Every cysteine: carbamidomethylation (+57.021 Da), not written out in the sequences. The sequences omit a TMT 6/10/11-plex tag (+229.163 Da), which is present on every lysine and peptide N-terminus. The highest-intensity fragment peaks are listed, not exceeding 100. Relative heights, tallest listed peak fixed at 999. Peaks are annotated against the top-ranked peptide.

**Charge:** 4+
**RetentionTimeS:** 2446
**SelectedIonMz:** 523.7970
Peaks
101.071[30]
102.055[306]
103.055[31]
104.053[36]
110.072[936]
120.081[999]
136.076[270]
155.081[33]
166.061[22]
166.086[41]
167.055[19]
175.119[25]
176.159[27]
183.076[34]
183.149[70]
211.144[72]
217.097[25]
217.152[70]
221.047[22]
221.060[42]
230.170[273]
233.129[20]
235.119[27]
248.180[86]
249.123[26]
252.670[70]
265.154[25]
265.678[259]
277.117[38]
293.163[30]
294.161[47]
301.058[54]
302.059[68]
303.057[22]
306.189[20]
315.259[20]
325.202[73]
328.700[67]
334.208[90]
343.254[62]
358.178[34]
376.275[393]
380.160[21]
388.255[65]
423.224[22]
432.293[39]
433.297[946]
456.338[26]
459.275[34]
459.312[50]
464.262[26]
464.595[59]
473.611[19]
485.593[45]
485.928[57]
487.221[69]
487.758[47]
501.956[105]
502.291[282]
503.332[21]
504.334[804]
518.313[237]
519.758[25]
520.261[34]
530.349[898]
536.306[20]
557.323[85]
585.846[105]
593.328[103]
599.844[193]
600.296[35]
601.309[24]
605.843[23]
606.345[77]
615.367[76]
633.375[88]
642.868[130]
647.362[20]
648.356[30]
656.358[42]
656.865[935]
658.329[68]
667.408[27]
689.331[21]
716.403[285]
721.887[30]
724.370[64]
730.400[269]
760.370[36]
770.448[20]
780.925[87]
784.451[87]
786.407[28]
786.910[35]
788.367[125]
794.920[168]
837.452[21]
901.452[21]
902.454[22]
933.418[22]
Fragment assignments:
ion	m/z
imm E	102.055
imm F	120.081
imm Y	136.076
y2++	217.152
tag ion	230.170
int. FE-CO	249.123
y3++	252.670
int. FE	277.117
a1+	315.259
b1+	343.254
y1+	376.275
b4++	388.255
y2+	433.297
b2+	456.338
y3+	504.334
b6++	518.313
b7++	599.844
y4-H2O+	615.367
y4+	633.375
b8-NH3++	648.356
b8++	656.865
b9-NH3++	721.887
b9++	730.400
b10-NH3++	786.407
b10-NH3++ iso1	786.910
b10++	794.920
Match: LIYRPYYNFEAGK (prob. 99%)
Theoretical neutral mass: 2091.1559 Da
From protein: Adenylyl-sulfate reductase subunit alpha (DQK91_00230, A0A6P1ZPA3)
Residues: 510-522
Taxon: Oceanidesulfovibrio marinus
Neutral mass: 2091.159 Da
Order taken from the database: Y3-R4, P5-Y6

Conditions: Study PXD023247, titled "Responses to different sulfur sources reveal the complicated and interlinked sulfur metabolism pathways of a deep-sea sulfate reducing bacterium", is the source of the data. The sample was taken from Oceanidesulfovibrio marinus. Sample conditions: run type: fraction series; strain: CS1; material: cells. Protein digestion was performed with trypsin. Setup: Q Exactive Plus, HCD.